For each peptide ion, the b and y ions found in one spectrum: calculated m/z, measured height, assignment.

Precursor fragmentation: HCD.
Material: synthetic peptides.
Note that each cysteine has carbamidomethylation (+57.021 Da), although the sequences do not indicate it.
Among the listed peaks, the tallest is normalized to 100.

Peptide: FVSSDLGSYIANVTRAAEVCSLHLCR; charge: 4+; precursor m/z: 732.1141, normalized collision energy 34
BEGIN PEAKS
(175.119,29) y(1)
(247.144,100) b(2)
(293.150,9) y(4)++
(334.176,20) b(3)
(335.150,9) y(2)
(393.208,12) y(6)++
(421.208,15) b(4)
(448.234,20) y(3)
(473.223,9) y(7)++
(536.235,10) b(5)
(585.293,24) y(4)
(587.279,7) y(9)++
(619.645,8) y(16)+++
(649.319,6) b(6)
(657.340,10) y(17)+++
(698.377,10) y(5)
(711.695,11) y(18)+++
(759.712,12) y(20)+++
(785.409,13) y(6)
(786.890,14) y(13)++
(797.407,13) y(21)+++
(836.424,31) y(14)++
(893.446,25) y(15)++
(928.965,67) y(16)++
(945.439,17) y(7)
(985.507,50) y(17)++
(1044.508,12) y(8)
(1067.038,21) y(18)++
(1110.554,19) y(19)++
(1139.065,42) y(20)++
(1140.557,62) b(11)
END PEAKS

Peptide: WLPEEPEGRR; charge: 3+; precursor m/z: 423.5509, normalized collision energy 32
BEGIN PEAKS
(175.119,29) y(1)
(194.624,5) y(3)++
(259.146,1) y(4)++
(300.171,4) b(2)
(307.672,24) y(5)++
(331.220,1) y(2)
(372.193,19) y(6)++
(388.242,2) y(3)
(436.715,14) y(7)++
(485.241,100) y(8)++
(517.284,3) y(4)
(541.783,9) y(9)++
(614.337,10) y(5)
(743.379,3) y(6)
(872.422,1) y(7)
END PEAKS

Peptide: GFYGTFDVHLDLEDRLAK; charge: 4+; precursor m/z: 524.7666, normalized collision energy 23
BEGIN PEAKS
(147.113,2) y(1)
(205.097,18) b(2)
(244.171,2) y(4)++
(301.685,2) y(5)++
(368.160,4) b(3)
(403.891,1) y(10)+++
(422.748,5) y(7)++
(425.182,1) b(4)
(436.914,7) y(11)+++
(480.261,1) y(8)++
(524.279,100) y(13)+++
(536.803,2) y(9)++
(557.962,14) y(14)+++
(576.969,54) y(15)+++
(605.333,4) y(10)++
(631.323,72) y(16)+++
(654.867,6) y(11)++
(712.381,12) y(12)++
(785.915,17) y(13)++
(836.439,10) y(14)++
(864.949,14) y(15)++
(959.516,1) y(8)
END PEAKS

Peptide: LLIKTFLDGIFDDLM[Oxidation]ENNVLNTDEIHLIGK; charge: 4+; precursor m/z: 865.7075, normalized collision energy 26
BEGIN PEAKS
(147.113,20) y(1)
(204.134,56) y(2)
(227.175,83) b(2)
(317.218,36) y(3)
(340.259,13) b(3)
(430.302,22) y(4)
(468.354,6) b(4)
(501.305,17) b(9)++
(513.285,14) y(9)++
(557.847,14) b(10)++
(567.361,32) y(5)
(569.402,10) b(5)
(570.300,28) y(15)+++
(570.306,28) y(10)++
(619.312,17) y(16)+++
(626.848,25) y(11)++
(631.381,9) b(11)++
(657.007,18) y(17)+++
(676.383,9) y(12)++
(695.349,13) y(18)+++
(716.471,13) b(6)
(733.404,17) y(13)++
(746.408,33) b(13)++
(782.714,37) y(20)+++
(790.426,29) y(14)++
(820.409,18) y(21)+++
(829.555,50) b(7)
(854.947,44) y(15)++
(924.515,16) y(8)
(928.465,83) y(16)++
(985.007,29) y(17)++
(1001.603,100) b(9)
(1025.563,26) y(9)
(1042.520,45) y(18)++
(1078.552,29) y(28)+++
(1100.034,67) y(19)++
(1114.687,86) b(10)
(1139.605,46) y(10)
(1173.568,72) y(20)++
(1252.690,53) y(11)
(1491.809,17) b(13)
END PEAKS

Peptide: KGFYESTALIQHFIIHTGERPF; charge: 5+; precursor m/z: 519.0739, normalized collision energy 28
BEGIN PEAKS
(166.086,31) y(1)
(263.139,5) y(2)
(313.153,6) b(5)++
(333.192,16) b(3)
(353.680,6) y(6)++
(419.240,6) y(3)
(422.209,19) y(7)++
(451.907,6) y(11)+++
(459.238,3) b(12)+++
(478.751,6) y(8)++
(494.593,9) y(12)+++
(496.255,100) b(4)
(508.261,19) b(13)+++
(532.288,42) y(13)+++
(535.293,10) y(9)++
(548.283,5) y(4)
(569.982,64) y(14)+++
(593.662,89) y(15)+++
(605.304,22) y(5)
(608.827,23) y(10)++
(625.298,38) b(5)
(627.344,45) y(16)+++
(656.355,39) y(17)+++
(677.357,36) y(11)++
(706.352,32) y(6)
(712.330,11) b(6)
(741.386,22) y(12)++
(797.928,20) y(13)++
(813.378,6) b(7)
(843.411,12) y(7)
(854.470,11) y(14)++
(884.415,4) b(8)
(889.989,5) y(15)++
(956.495,6) y(8)
(1069.579,6) y(9)
END PEAKS

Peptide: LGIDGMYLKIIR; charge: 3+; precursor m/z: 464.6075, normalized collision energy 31
BEGIN PEAKS
(171.113,23) b(2)
(175.119,13) y(1)
(265.195,1) y(4)++
(284.197,1) b(3)
(288.203,9) y(2)
(321.737,1) y(5)++
(399.224,2) b(4)
(401.287,19) y(3)
(403.268,15) y(6)++
(468.789,8) y(7)++
(497.299,58) y(8)++
(529.382,32) y(4)
(554.813,94) y(9)++
(587.286,1) b(6)
(611.355,27) y(10)++
(639.866,100) y(11)++
(642.466,34) y(5)
(750.349,1) b(7)
(805.529,43) y(6)
(936.570,7) y(7)
(991.528,2) b(9)
(993.591,16) y(8)
(1104.612,1) b(10)
(1108.618,32) y(9)
END PEAKS

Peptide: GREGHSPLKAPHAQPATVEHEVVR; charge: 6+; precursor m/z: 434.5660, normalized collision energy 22
BEGIN PEAKS
(175.119,2) y(1)
(269.130,3) b(5)++
(274.187,1) y(2)
(289.828,1) y(7)+++
(312.646,5) b(6)++
(320.182,5) y(5)++
(323.510,1) y(8)+++
(343.172,1) b(3)
(345.189,1) b(10)+++
(373.256,2) y(3)
(379.540,9) y(10)+++
(384.704,10) y(6)++
(417.714,2) b(8)++
(423.227,4) b(12)+++
(434.238,32) y(7)++
(446.906,6) b(13)+++
(481.762,1) b(9)++
(484.762,83) y(8)++
(489.592,100) b(14)+++
(491.592,1) y(13)+++
(502.298,4) y(4)
(517.281,1) b(10)++
(520.280,6) y(9)++
(521.943,1) b(15)+++
(523.943,2) y(14)+++
(537.253,2) b(5)
(545.622,5) b(16)+++
(568.807,10) y(10)++
(579.304,1) b(17)+++
(624.285,2) b(6)
(634.336,1) b(12)++
(639.357,4) y(5)
(669.855,1) b(13)++
(733.884,1) b(14)++
(768.400,6) y(6)
END PEAKS

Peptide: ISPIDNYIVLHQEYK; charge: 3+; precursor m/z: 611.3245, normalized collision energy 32
BEGIN PEAKS
(147.113,27) y(1)
(201.123,50) b(2)
(310.176,35) y(2)
(352.672,22) y(5)++
(409.214,12) y(6)++
(439.219,6) y(3)
(458.748,12) y(7)++
(515.290,5) y(8)++
(567.277,34) y(4)
(596.822,6) y(9)++
(653.843,7) y(10)++
(704.336,78) y(5)
(711.357,78) y(11)++
(767.899,49) y(12)++
(803.393,5) b(7)
(816.425,69) y(13)++
(817.420,88) y(6)
(859.941,20) y(14)++
(916.477,100) b(8)
(916.489,100) y(7)
(1029.573,50) y(8)
(1192.636,13) y(9)
(1306.679,12) y(10)
(1421.706,26) y(11)
END PEAKS

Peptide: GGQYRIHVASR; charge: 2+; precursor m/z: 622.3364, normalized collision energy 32
BEGIN PEAKS
(115.050,6) b(2)
(175.119,100) y(1)
(243.109,37) b(3)
(262.151,22) y(2)
(285.161,8) y(5)++
(333.188,40) y(3)
(406.172,7) b(4)
(406.712,66) b(7)++
(419.754,5) y(7)++
(432.257,27) y(4)
(456.246,54) b(8)++
(491.764,47) b(9)++
(501.286,13) y(8)++
(535.281,22) b(10)++
(562.273,35) b(5)
(565.315,9) y(9)++
(569.315,86) y(5)
(675.357,11) b(6)
(682.399,74) y(6)
(911.485,35) b(8)
(982.522,26) b(9)
(1069.554,35) b(10)
END PEAKS

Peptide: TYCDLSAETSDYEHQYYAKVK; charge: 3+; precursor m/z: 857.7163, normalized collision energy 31
BEGIN PEAKS
(147.113,49) y(1)
(246.181,67) y(2)
(265.118,100) b(2)
(374.276,44) y(3)
(445.313,60) y(4)
(540.176,45) b(4)
(608.377,27) y(5)
(765.865,22) y(12)++
(771.440,58) y(6)
(816.389,63) y(13)++
(880.910,40) y(14)++
(899.499,41) y(7)
(916.429,56) y(15)++
(959.945,93) y(16)++
(1016.487,53) y(17)++
(1036.557,72) y(8)
(1074.000,36) y(18)++
(1154.015,87) y(19)++
(1165.600,23) y(9)
(1328.663,34) y(10)
(1443.690,36) y(11)
(1530.722,35) y(12)
(1631.770,26) y(13)
END PEAKS

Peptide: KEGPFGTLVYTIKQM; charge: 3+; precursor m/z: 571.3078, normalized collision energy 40
BEGIN PEAKS
(136.075,100) imm Y
(150.058,19) y(1)
(258.145,5) b(2)
(278.117,26) y(2)
(315.166,5) b(3)
(406.212,56) y(3)
(412.219,5) b(4)
(519.296,17) y(4)
(559.287,9) b(5)
(616.309,17) b(6)
(620.344,17) y(5)
(717.357,38) b(7)
(783.407,17) y(6)
(830.441,43) b(8)
(882.475,3) y(7)
(929.509,14) b(9)
(1092.572,1) b(10)
END PEAKS

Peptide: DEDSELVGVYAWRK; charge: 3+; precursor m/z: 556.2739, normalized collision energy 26
BEGIN PEAKS
(147.113,11) y(1)
(245.077,32) b(2)
(360.104,12) b(3)
(362.200,12) y(5)++
(440.245,8) y(7)++
(489.293,6) y(3)
(489.780,9) y(8)++
(546.322,16) y(9)++
(654.359,37) y(11)++
(711.872,100) y(12)++
(723.394,13) y(5)
(776.394,7) y(13)++
(879.484,8) y(7)
END PEAKS

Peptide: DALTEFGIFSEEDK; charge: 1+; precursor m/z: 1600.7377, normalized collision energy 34
BEGIN PEAKS
(147.113,3) y(1)
(187.071,11) b(2)
(262.140,21) y(2)
(300.155,25) b(3)
(391.182,18) y(3)
(401.203,25) b(4)
(520.225,17) y(4)
(530.246,24) b(5)
(607.257,74) y(5)
(677.314,13) b(6)
(734.336,47) b(7)
(754.325,100) y(6)
(847.420,16) b(8)
(867.409,21) y(7)
(924.431,44) y(8)
(1071.499,19) y(9)
(1200.542,5) y(10)
END PEAKS

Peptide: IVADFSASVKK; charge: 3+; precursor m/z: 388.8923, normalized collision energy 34
BEGIN PEAKS
(147.113,35) y(1)
(213.160,32) b(2)
(231.158,4) y(4)++
(275.208,68) y(2)
(284.197,3) b(3)
(374.276,15) y(3)
(383.727,12) y(7)++
(399.224,7) b(4)
(441.240,8) y(8)++
(461.308,41) y(4)
(476.759,10) y(9)++
(532.345,59) y(5)
(619.377,100) y(6)
(766.446,53) y(7)
(881.473,42) y(8)
(952.510,29) y(9)
END PEAKS